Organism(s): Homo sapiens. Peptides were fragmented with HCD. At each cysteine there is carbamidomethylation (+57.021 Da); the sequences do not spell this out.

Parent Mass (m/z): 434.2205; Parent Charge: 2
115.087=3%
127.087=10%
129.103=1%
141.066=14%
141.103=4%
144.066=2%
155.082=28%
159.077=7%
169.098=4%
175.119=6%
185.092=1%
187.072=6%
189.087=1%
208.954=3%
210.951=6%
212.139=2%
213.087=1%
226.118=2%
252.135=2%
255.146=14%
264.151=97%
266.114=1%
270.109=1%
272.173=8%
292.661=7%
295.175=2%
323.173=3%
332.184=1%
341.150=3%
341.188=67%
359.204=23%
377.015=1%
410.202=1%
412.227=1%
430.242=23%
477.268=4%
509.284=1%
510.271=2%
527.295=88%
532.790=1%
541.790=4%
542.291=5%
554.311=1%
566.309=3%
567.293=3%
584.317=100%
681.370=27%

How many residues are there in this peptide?
A total of 9 residues.

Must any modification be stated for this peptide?
Negative.

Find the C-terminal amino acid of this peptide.
Arginine (R)

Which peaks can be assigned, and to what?
  175.119 y1
  272.173 y2
  359.204 y3
  430.242 y4
  527.295 y5
  264.151 y5^2
  584.317 y6
  292.661 y6^2
  681.370 y7
  341.188 y7^2
  187.072 b2
  341.150 b4
  255.146 y2-NH3
  412.227 y4-H2O
  509.284 y5-H2O
  510.271 y5-NH3
  566.309 y6-H2O
  567.293 y6-NH3
  332.184 y7-H2O^2
  266.114 b3-H2O
  159.077 a2
  127.087 int(PG-CO)
  141.103 int(PA-CO)
  155.082 int(PG)
  169.098 int(PA)
  185.092 int(SP)
  213.087 int(DP)
  226.118 int(GPA)
  252.135 int(PGP)
  270.109 int(DPG)
  323.173 int(PGPA)
  410.202 int(PGPAS)

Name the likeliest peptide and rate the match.
ADPGPASPR, 0.99

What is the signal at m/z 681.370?
The ion y7 gives the peak at m/z 681.370; it corresponds to the last 7 residues (PGPASPR), charge 1+.

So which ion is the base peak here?
m/z 584.317, ion y6, the last 6 residues (GPASPR), charge 1+.

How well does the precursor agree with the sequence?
+2.1 ppm, based on a calculated m/z of 434.2196.

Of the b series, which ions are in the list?
b2 and b4.